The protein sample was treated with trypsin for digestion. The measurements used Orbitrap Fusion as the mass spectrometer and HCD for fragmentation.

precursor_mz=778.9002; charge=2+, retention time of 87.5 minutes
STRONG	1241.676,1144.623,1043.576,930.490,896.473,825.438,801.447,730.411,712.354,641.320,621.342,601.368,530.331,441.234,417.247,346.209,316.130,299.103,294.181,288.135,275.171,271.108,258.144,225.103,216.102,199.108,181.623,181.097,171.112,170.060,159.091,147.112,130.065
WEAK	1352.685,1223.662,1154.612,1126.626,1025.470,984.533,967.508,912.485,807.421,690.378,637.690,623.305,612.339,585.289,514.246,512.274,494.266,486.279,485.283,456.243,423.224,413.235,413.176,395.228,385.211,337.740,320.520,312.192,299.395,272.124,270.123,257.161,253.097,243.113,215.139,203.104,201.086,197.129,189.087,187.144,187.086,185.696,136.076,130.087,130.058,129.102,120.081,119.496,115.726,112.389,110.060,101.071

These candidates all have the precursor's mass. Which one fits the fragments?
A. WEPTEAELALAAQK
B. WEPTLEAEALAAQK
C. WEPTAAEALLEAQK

(B)

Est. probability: 0.99
Annotation:
147.112: y1+
275.171: y2+
346.209: y3+
417.247: y4+
530.331: y5+
601.368: y6+
730.411: y7+
801.447: y8+
930.490: y9+
1043.576: y10+
1144.623: y11+
1241.676: y12+
621.342: y12++
316.130: b2+
129.102: y1-H2O+
130.087: y1-NH3+
257.161: y2-H2O+
258.144: y2-NH3+
912.485: y9-H2O+
1223.662: y12-H2O+
612.339: y12-H2O++
288.135: a2+
171.112: int(PT-CO)
181.097: int(PT-H2O)
187.144: int(TL-CO)
197.129: int(TL-H2O)
199.108: int(PT)
201.086: int(EA)
215.139: int(TL)
272.124: int(AEA)
294.181: int(PTL-H2O)
312.192: int(PTL)
385.211: int(AEAL)
441.234: int(EPTL)
512.274: int(PTLEA)
641.320: int(PTLEAE)
101.071: immonium Q
159.091: immonium W